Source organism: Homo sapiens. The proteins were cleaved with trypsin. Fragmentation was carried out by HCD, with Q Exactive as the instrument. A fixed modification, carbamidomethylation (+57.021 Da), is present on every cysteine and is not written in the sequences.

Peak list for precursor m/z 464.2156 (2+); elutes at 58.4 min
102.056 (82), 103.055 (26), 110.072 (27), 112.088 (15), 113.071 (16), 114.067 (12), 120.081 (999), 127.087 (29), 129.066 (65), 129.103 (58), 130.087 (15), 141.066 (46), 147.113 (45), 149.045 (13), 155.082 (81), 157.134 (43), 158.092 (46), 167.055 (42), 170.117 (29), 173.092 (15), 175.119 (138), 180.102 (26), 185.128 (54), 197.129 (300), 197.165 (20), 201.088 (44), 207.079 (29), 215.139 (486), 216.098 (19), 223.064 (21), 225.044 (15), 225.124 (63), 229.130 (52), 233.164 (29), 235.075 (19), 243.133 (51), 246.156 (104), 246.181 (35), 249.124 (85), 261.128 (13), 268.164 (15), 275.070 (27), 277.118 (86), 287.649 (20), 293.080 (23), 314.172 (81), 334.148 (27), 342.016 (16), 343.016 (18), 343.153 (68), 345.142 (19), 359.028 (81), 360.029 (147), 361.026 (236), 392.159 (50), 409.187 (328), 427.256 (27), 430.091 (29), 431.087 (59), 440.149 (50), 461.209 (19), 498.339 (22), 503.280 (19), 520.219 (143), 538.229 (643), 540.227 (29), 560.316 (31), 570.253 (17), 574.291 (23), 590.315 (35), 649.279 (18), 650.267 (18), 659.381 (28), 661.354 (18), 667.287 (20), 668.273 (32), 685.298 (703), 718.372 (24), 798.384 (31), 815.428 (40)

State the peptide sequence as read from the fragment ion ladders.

A neutral mass of 926.417 Da follows from the precursor at m/z 464.2156 with charge 2+.

y series, read from the C-terminus, beginning at water plus a proton (19.018):
y1 175.119: +156.101 = R
y2 246.156: +71.037 = A
y3 409.187: +163.031 = M(+31.99)
y4 538.229: +129.042 = E
y5 685.298: +147.069 = F
y6 798.384: +113.086 = L/I
MH+ minus the last y ion: 129.04 = E

Assigned peptide ELFEM[Dioxidation]AR, theoretical mass 926.417 Da. Caveat: nothing in these steps tells L from I.

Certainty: highly likely, 90%
Annotation:
102.056: a(1)
112.088: immonium R-NH3
120.081: immonium F
158.092: y(1)-NH3
175.119: y(1)
207.079: internal M[Dioxidation]A-CO
215.139: a(2)
225.124: b(2)-H2O
229.130: y(2)-NH3
235.075: internal M[Dioxidation]A
243.133: b(2)
246.156: y(2)
249.124: internal FE-CO
275.070: internal EM[Dioxidation]-H2O
277.118: internal FE
293.080: internal EM[Dioxidation]
334.148: y(5)-H2O^2+
343.153: y(5)^2+
392.159: y(3)-NH3
409.187: y(3)
440.149: internal FEM[Dioxidation]
520.219: y(4)-H2O
538.229: y(4)
667.287: y(5)-H2O
668.273: y(5)-NH3
685.298: y(5)
798.384: y(6)